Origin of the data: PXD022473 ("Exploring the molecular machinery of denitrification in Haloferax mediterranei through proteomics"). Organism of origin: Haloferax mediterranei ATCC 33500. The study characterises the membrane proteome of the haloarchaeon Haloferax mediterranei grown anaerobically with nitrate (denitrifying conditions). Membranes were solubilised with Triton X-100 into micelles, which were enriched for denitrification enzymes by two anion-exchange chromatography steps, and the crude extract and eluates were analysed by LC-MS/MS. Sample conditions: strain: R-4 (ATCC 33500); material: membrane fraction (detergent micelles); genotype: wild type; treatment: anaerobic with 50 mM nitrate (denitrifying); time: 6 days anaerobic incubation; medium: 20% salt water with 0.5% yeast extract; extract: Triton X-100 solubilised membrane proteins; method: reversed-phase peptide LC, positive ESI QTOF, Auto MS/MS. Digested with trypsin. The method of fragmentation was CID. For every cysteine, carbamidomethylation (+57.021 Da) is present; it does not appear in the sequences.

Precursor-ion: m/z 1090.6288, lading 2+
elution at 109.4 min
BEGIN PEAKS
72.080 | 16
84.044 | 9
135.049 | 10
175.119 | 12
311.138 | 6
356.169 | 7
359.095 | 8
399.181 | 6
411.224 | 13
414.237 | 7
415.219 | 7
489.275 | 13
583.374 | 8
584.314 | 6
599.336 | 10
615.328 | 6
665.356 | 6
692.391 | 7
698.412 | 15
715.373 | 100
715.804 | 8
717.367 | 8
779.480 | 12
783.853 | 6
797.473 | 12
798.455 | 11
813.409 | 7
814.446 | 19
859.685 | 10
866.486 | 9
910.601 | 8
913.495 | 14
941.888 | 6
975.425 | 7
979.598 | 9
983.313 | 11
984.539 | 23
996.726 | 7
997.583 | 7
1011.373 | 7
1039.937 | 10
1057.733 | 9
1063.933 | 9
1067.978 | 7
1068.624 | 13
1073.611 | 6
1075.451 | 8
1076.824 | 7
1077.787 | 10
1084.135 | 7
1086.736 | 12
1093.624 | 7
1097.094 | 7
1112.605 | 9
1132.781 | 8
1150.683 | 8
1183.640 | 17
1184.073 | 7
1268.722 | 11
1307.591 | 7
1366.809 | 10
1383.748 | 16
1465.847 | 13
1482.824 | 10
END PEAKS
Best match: VVDTLGLVSLAQAVVPESVQR (prob. 90%)
Modifications: none
Formula: C96H166N26O31
Theoretical neutral mass: 2179.2212 Da
Mass error: +10.0 ppm
Matched intensity: 55%
Bonds covered: 12 of 20
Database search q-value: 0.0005
Organism: Haloferax mediterranei
Neutral mass: 2179.243 Da
Order not shown by the fragments: V1-T4, L5-G6, S9-L10, P16-E17, S18-Q20
Peaks accounted for:
Imm-V: 72.080
Imm-E-H2O: 84.044
y1: 175.119
b4: 415.219
y4: 489.275
y13(2+): 692.391
b7: 698.412
y6: 715.373
b8-H2O: 779.480
b8: 797.473
y15(2+): 798.455
y7: 814.446
b9-H2O: 866.486
y8: 913.495
b10-H2O: 979.598
y9: 984.539
b10: 997.583
b11: 1068.624
y10: 1112.605
y11: 1183.640
b14: 1366.809
y13: 1383.748
b15: 1465.847
y14: 1482.824